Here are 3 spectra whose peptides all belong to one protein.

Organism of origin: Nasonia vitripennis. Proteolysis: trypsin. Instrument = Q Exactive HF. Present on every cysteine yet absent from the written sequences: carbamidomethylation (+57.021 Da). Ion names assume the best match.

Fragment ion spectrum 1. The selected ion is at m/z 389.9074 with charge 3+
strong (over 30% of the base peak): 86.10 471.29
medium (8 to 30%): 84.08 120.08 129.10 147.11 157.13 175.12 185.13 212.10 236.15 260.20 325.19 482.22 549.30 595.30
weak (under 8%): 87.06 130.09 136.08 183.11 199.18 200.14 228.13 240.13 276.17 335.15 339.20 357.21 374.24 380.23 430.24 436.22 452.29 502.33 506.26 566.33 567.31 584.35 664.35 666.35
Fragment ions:
ion	m/z
y1 +K	147.11
y2 +I	260.20
y3 +N	374.24
y4 +P	471.29
y4^2	236.15
b3 +EKV	357.21
y1-18	129.10
y1-17	130.09
b2-18	240.13
b3-18	339.20
b4-18	452.29
b5-18	566.33
b5-17	567.31
int. LN-28	200.14
int. PN	212.10
int. LN	228.13
int. NLP	325.19
Imm-K-17	84.08
Imm-L/I	86.10
Imm-N	87.06
Peptide call: EKVLNLPNIK, firm, 99%

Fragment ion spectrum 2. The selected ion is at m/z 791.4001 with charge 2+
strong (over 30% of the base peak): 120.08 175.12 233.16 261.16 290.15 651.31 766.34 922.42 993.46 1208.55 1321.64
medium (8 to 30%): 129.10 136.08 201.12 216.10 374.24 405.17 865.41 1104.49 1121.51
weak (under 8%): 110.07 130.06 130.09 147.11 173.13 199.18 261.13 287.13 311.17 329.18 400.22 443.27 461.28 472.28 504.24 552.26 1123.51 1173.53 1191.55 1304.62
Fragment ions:
ion	m/z
y1 +R	175.12
y2 +D	290.15
y3 +D	405.17
y4 +V	504.24
y5 +F	651.31
y6 +D	766.34
y7 +V	865.41
y8 +G	922.42
y9 +A	993.46
y10 +Q	1121.51
y11 +S	1208.55
y12 +L	1321.64
b2 +FI	261.16
b3 +L	374.24
b4 +S	461.28
y10-17	1104.49
y10-18^2	552.26
b4-18	443.27
a2	233.16
int. LS-28	173.13
int. LS	201.12
int. SQ	216.10
int. SQA	287.13
int. LSQ-18	311.17
int. LSQ	329.18
int. LSQA	400.22
Imm-F	120.08
Peptide call: FILSQAGVDFVDDR, firm, 99%

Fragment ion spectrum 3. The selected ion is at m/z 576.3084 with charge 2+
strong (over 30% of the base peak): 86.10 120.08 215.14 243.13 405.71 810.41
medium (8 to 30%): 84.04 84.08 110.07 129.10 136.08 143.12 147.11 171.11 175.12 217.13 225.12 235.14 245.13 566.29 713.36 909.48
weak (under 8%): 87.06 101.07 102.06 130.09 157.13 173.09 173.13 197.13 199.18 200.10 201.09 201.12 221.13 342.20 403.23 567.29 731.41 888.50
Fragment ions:
ion	m/z
y1 +R	175.12
y3 +VE	403.23
y4 +Y	566.29
y5 +F	713.36
y6 +P	810.41
y6^2	405.71
y7 +V	909.48
b2 +EL	243.13
b3 +V	342.20
b2-18	225.12
a1	102.06
a2	215.14
int. VP	197.13
int. PF-28	217.13
int. PF	245.13
Imm-E-18	84.04
Imm-L/I	86.10
Imm-F	120.08
Imm-Y	136.08
Peptide call: ELVPFYVER, firm, 99%

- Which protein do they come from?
  glutathione transferase (100115470, A0A7M7TEH3).

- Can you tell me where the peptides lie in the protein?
  FILSQAGVDFVDDR (20-33), ELVPFYVER (123-131), EKVLNLPNIK (182-191).

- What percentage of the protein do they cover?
  Residues covered: 33; residues in the protein: 202; coverage: 16%.